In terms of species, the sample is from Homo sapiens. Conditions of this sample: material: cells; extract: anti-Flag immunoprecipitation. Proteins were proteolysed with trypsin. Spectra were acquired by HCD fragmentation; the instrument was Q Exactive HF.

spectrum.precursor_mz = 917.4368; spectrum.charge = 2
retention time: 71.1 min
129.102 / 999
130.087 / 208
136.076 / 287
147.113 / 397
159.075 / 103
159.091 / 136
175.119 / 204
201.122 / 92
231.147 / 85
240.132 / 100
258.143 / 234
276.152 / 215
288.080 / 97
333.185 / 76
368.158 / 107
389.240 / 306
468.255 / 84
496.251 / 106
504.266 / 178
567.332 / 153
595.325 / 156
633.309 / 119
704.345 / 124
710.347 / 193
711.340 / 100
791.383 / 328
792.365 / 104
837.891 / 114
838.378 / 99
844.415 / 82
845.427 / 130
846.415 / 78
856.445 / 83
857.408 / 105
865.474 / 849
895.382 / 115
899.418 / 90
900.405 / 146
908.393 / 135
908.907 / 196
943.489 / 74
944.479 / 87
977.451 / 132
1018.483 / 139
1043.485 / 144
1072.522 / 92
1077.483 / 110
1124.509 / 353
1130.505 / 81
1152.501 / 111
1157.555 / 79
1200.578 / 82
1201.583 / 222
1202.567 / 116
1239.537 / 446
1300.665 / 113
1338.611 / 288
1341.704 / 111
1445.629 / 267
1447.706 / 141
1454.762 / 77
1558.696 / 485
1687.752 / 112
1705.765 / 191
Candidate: KFGYVDFE[+57.0215]SAEDLEK
Probability correct: 90%
Not ruled out: none close
Calculated monoisotopic mass: 1832.8469 Da | Mass error: +6.6 ppm | Share of listed intensity explained: 61% | Taxon: Homo sapiens | Observed mass: 1832.859 Da | Order not shown by the fragments: F2-Y4
Explained peaks: 147.113: y1 +K | 276.152: y2 +E | 389.240: y3 +L | 504.266: y4 +D | 633.309: y5 +E | 704.345: y6 +A | 791.383: y7 +S | 977.451: y8 +E[+57.0215] | 1124.509: y9 +F | 1239.537: y10 +D | 1338.611: y11 +V | 1705.765: y14 +FGY | 496.251: b4 | 595.325: b5 +V | 710.347: b6 +D | 857.408: b7 +F | 1043.485: b8 +E[+57.0215] | 1130.505: b9 +S | 1445.629: b12 +AED | 1558.696: b13 +L | 1687.752: b14 +E | 129.102: y1-H2O | 130.087: y1-NH3 | 258.143: y2-H2O | 567.332: a5 | 908.907: parent-NH3++ | 159.075: int SA | 368.158: int FGY | 136.076: imm Y